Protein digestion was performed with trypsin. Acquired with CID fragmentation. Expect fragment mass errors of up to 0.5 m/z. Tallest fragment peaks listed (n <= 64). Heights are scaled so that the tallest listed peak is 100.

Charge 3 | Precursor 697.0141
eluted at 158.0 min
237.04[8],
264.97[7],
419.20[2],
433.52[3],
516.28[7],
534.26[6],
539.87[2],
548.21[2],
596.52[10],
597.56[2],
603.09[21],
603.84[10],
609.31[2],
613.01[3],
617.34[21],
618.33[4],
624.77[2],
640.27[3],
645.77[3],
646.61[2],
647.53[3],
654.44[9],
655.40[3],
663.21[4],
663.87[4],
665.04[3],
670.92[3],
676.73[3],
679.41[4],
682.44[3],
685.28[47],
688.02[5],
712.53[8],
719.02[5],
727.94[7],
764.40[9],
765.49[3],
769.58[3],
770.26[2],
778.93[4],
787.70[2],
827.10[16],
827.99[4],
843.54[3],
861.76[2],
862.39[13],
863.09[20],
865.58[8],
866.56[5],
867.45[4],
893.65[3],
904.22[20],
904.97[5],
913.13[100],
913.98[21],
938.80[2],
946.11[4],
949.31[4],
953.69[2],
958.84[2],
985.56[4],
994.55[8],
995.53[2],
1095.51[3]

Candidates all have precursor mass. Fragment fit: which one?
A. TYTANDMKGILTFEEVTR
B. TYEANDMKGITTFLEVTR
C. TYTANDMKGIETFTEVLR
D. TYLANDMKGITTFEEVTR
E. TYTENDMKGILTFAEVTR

Option C.

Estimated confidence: 99%
Peak identities: y16^2 913.13 | y5 617.34 | y16-H2O^2 904.22 | y14^2 827.10 | y15^2 862.39 | b12-H2O^2 654.44 | y6 764.40 | y12^2 712.53 | y8 or y17^2 994.55 | y7 865.58 | y4 516.28 | y5 13C 618.33 | b10 1095.51 | y6 13C 765.49 | b10^2 548.21 | b4-H2O 419.20